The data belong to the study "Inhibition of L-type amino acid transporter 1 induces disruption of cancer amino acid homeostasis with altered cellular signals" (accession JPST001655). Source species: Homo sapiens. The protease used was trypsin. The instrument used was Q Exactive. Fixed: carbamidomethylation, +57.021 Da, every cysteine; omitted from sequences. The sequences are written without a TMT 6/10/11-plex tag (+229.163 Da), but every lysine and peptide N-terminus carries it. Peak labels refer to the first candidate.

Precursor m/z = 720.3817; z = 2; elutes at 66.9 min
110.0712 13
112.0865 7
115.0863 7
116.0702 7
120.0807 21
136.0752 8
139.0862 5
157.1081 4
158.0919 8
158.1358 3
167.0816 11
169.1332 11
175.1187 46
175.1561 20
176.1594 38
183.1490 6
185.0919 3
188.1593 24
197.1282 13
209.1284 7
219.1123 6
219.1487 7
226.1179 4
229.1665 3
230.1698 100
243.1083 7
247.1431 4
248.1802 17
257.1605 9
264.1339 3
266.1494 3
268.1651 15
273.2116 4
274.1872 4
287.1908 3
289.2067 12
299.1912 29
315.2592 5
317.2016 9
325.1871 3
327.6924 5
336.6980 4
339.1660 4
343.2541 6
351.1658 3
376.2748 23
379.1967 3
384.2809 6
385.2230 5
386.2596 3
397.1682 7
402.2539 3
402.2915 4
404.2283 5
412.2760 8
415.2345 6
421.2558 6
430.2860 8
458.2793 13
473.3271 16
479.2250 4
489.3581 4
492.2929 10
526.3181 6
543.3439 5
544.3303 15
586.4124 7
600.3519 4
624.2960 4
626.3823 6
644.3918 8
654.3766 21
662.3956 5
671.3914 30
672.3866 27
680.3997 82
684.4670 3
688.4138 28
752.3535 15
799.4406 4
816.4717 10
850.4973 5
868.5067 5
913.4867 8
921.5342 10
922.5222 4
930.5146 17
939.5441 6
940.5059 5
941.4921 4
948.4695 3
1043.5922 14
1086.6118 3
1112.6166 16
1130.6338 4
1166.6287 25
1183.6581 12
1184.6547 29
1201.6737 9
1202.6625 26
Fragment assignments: 175.1187 = y1; 274.1872 = y2; 421.2558 = y3; 492.2929 = y4; 688.4138 = y6; 816.4717 = y7; 930.5146 = y8; 1043.5922 = y9; 397.1682 = b1; 624.2960 = b3; 752.3535 = b4; 948.4695 = b6; 157.1081 = y1-H2O; 158.0919 = y1-NH3; 257.1605 = y2-NH3; 404.2283 = y3-NH3; 799.4406 = y7-NH3; 913.4867 = y8-NH3; 412.2760 = b2-H3PO4; 526.3181 = b3-H3PO4; 654.3766 = b4-H3PO4; 850.4973 = b6-H3PO4; 921.5342 = b7-H3PO4; 671.3914 = p-H3PO4++; 268.1651 = int PVA; 325.1871 = int QPV; 415.2345 = int PVAF; 112.0865 = imm(R-NH3); 120.0807 = imm(F); 230.1698 = intact tag
Call: S(ph)INQPVAFVR
Confidence in the match: high, 99%
Runners-up: none close
Modified residues: phosphorylation on S1
Elemental formula: C59[13C]4H104N16[15N]O19P
Theoretical neutral mass: 1438.7537 Da
Precursor error: -3.3 ppm
Matched intensity: 38%
Backbone bonds with an ion: 8 of 9
Source protein: SRA stem-loop-interacting RNA-binding protein, mitochondrial (SLIRP, Q9GZT3)
Protein positions: 15-24
Organism: Homo sapiens
Observed mass: 1438.749 Da
Order taken from the database: P5-V6